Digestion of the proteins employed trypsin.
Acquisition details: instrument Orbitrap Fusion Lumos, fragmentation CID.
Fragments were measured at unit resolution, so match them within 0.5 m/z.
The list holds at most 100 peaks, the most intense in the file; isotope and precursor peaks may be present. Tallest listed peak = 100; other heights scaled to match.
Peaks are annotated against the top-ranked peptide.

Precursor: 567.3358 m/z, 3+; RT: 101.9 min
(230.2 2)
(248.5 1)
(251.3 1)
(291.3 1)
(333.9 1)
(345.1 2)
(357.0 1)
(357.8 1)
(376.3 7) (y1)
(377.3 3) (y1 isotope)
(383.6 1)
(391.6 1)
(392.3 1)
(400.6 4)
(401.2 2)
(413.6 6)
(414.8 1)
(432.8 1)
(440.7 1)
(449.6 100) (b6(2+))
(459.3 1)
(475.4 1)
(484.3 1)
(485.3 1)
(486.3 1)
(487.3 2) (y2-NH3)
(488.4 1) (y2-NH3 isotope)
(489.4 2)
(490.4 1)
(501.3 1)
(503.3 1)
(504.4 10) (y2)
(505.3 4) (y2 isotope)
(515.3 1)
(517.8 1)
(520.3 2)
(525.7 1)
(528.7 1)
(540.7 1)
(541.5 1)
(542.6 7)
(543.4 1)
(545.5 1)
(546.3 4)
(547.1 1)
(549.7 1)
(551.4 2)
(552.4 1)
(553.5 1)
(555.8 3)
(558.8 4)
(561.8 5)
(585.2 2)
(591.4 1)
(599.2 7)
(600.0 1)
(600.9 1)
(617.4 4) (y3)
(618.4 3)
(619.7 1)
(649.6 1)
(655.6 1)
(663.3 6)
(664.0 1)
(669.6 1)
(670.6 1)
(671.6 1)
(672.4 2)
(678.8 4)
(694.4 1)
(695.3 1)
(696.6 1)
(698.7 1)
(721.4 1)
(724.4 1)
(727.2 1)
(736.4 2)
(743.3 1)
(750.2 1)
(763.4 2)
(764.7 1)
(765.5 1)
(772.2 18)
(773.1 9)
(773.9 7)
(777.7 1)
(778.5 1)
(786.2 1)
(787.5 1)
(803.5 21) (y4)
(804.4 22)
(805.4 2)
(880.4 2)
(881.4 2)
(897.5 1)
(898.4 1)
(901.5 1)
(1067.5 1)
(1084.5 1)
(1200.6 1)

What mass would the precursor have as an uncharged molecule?
From (m/z − 1.00728) × 3 we get 1698.986 Da.

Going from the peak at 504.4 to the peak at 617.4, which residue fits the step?
That is a gap of 113.0, so it matches leucine or isoleucine (L/I) (residue mass 113.1).

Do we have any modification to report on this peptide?
Yep: a TMT 6/10/11-plex tag on the N-terminus and a TMT 6/10/11-plex tag on K10.

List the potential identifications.
(+229.16)-DRPLADWLQK(+229.16)
Match confidence: 0.99

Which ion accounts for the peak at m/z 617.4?
Assignment for m/z 617.4: y3, i.e. the last 3 residues (LQK), charge 1+.

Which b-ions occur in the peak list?
b6.